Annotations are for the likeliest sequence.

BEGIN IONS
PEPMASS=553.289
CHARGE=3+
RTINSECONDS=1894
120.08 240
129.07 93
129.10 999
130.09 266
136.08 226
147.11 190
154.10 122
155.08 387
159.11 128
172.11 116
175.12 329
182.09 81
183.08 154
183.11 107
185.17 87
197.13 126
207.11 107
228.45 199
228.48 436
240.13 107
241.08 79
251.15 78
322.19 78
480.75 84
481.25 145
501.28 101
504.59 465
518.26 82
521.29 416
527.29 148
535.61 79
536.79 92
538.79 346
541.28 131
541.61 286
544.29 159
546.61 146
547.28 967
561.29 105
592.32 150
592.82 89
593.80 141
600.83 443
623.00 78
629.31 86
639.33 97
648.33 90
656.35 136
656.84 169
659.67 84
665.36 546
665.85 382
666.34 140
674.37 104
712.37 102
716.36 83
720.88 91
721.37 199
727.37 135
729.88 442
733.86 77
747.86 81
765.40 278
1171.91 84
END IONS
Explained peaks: 147.11 [y1] | 561.29 [y4] | 674.37 [y5] | 544.29 [y8^2] | 600.83 [y9^2] | 665.36 [y10^2] | 729.88 [y11^2] | 765.40 [y12^2] | 727.37 [b6] | 129.10 [y1-H2O] | 130.09 [y1-NH3] | 592.32 [y9-NH3^2] | 656.35 [y10-H2O^2] | 656.84 [y10-NH3^2] | 720.88 [y11-H2O^2] | 721.37 [y11-NH3^2] | 182.09 [b2-H2O] | 183.08 [b2-NH3] | 747.86 [b12-NH3^2] | 172.11 [a2] | 547.28 [p-H2O^3] | 527.29 [internal-LREQ]
Possible identities:
* QAEELREQLEREK: 99%
Modified residues: none; Elemental formula: C68H116N22O26; Backbone bonds with an ion: 9 of 12; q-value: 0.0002; Organism: Homo sapiens; Residues the ladder does not order: E7-Q8, E10-E12

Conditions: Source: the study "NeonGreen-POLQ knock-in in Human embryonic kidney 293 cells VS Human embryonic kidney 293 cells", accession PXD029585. Sample origin: Homo sapiens. Experimental condition: strain: HEK-293T; material: nuclear extract; extract: mNeonGreen-Trap immunoprecipitation. Protease used: trypsin. Recorded with HCD fragmentation (instrument: Orbitrap Exploris 480).